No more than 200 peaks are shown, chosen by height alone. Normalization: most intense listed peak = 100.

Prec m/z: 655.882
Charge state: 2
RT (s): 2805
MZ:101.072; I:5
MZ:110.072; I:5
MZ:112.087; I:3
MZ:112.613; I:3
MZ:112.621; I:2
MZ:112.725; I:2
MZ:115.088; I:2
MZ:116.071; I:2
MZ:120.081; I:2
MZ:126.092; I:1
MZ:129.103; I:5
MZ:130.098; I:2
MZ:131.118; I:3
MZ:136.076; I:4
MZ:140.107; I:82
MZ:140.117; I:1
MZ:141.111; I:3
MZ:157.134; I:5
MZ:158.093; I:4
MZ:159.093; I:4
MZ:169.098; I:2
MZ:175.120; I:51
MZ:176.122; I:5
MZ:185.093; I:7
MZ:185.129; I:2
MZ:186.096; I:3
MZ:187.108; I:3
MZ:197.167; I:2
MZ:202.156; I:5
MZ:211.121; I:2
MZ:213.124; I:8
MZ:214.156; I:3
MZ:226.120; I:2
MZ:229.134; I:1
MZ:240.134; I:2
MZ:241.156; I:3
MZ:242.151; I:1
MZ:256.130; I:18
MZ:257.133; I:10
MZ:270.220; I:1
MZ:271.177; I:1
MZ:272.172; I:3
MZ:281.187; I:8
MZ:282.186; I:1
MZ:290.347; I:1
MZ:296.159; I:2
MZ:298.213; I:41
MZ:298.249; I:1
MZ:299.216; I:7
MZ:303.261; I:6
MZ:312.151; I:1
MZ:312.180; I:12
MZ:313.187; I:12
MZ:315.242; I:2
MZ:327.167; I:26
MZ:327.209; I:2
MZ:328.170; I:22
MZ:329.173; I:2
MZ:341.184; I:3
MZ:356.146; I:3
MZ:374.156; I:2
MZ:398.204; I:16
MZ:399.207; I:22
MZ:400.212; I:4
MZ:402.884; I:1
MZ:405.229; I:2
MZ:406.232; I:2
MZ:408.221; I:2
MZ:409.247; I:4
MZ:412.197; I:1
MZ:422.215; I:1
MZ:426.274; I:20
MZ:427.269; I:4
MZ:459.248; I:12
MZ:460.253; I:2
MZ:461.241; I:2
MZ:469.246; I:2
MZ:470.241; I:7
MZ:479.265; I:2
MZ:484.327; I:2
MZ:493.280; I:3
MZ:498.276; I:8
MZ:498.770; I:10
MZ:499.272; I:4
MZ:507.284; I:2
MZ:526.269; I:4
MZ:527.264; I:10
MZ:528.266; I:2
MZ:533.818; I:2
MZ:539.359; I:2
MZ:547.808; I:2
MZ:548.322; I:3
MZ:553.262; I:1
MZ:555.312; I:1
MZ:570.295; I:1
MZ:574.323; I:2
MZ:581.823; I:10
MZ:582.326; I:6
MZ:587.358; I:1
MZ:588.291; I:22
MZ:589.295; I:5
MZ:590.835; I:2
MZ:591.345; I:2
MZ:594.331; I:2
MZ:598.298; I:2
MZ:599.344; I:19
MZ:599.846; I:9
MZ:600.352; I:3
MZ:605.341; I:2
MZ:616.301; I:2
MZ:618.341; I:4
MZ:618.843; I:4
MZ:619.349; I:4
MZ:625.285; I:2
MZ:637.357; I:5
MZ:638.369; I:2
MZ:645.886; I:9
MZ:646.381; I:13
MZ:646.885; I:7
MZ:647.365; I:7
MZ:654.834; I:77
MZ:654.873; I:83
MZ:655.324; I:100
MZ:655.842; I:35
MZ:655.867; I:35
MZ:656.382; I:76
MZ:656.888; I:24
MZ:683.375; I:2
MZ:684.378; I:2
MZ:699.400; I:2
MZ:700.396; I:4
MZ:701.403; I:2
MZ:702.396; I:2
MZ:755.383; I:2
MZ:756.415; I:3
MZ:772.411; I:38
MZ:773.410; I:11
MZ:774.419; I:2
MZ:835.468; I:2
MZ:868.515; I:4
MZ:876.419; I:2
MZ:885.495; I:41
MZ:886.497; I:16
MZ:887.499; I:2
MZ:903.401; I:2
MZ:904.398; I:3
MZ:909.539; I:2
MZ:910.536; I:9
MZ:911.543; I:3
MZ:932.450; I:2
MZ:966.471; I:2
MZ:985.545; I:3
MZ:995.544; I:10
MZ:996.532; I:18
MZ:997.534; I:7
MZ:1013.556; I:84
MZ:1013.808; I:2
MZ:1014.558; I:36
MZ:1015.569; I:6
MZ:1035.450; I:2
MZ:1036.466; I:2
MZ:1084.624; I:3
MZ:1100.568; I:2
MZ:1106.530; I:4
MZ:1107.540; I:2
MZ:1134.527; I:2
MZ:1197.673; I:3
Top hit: LK(prop)QIK(prop)EFHR
Confidence: 0.90
Elemental formula: C61H99N17O15
Calculated monoisotopic mass: 1309.7507 Da
Matched intensity: 38%
Bond coverage: 8 of 8
Source protein: Splicing factor 3A subunit 3 (SF3A3, Q12874)
Precursor neutral mass: 1309.749 Da
Labelled peaks:
ion	m/z
y1 +R	175.120
y2 +H	312.180
y3 +F	459.248
y4 +E	588.291
y5 +K(prop)	772.411
y6 +I	885.495
y7 +Q	1013.556
y7 2+	507.284
y8 +K(prop)	1197.673
y8 2+	599.344
b2 +LK(prop)	298.213
b3 +Q	426.274
b4 +I	539.359
y1-NH3	158.093
y5-NH3	755.383
y7-H2O	995.544
y7-NH3	996.532
y7-H2O 2+	498.276
y7-NH3 2+	498.770
y8-NH3 2+	590.835
b2-NH3	281.187
b3-NH3	409.247
a2	270.220
precursor-NH3 2+	647.365
int QI-CO	214.156
int QI	242.151
int K(prop)Q	313.187
int K(prop)EF	461.241
int QIK(prop)E	555.312
int IK(prop)EF	574.323
int K(prop)EFH	598.298
imm. Q	101.072
imm. H	110.072
imm. R-NH3	112.087
imm. F	120.081
y1 isotope	176.122
b2 isotope	299.216
y3 isotope	460.253
y7-NH3 2+ isotope	499.272
y4 isotope	589.295
y8 2+ isotope	599.846
y8 2+ 2nd isotope	600.352
y5 isotope	773.410
y5 2nd isotope	774.419
y6 isotope	886.497
y6 2nd isotope	887.499
y7-NH3 isotope	997.534
y7 isotope	1014.558
y7 2nd isotope	1015.569

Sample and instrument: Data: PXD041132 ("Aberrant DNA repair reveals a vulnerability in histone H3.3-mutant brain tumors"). Derived from Homo sapiens. Peptides were generated by digestion with trypsin. Measured on Q Exactive HF (HCD).